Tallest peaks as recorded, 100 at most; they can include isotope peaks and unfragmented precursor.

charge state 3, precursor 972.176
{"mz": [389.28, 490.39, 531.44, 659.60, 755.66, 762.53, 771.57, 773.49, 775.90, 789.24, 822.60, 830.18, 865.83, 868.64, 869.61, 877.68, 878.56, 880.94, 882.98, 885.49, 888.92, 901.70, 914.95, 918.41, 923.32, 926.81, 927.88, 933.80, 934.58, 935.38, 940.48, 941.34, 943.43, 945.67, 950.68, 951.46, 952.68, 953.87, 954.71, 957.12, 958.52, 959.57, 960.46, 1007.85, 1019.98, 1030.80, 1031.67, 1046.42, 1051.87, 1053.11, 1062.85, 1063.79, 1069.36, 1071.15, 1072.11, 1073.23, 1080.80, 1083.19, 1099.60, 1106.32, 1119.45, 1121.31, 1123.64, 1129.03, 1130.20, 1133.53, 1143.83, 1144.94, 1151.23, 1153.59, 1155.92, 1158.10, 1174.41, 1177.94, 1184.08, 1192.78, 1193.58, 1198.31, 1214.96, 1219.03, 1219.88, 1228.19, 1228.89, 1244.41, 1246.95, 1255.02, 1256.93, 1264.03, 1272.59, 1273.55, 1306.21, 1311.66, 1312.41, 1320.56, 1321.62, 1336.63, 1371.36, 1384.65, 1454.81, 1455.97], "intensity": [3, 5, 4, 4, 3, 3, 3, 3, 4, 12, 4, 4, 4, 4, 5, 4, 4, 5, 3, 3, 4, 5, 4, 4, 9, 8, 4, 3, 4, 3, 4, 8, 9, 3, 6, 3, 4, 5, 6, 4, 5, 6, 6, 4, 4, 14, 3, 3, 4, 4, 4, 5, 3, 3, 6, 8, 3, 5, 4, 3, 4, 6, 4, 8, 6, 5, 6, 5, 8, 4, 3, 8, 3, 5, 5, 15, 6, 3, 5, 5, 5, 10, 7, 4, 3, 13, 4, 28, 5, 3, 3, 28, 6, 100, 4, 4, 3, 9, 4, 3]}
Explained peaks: 389.28 y3+, 531.44 y5+, 923.32 b26+++ or y26-H2O+++, 943.43 b18++, 1030.80 y9+, 1031.67 y9+ iso1, 1192.78 b22++, 1228.19 b23++, 1255.02 b24-H2O++ or b24-NH3++, 1264.03 b24++, 1320.56 b25++
Likeliest peptide: EYGNGKITLSPEGAQLLLEEIQAALKE 99%
Explained intensity: 32% | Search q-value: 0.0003 | Species: Bacillus subtilis | Observed mass: 2913.506 Da | Residues the ladder does not order: E1-L18, E19-Q22, K26-E27

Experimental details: Source organism: Bacillus subtilis subsp. subtilis str. 168. Recorded for this sample: strain: 168 trp+; material: cells (intracellular proteins); extract: Arg-C digest; method: LTQ Orbitrap Elite, CID. MS/MS fragmentation: CID. Fragment masses are of low resolution, good to about 0.5 m/z.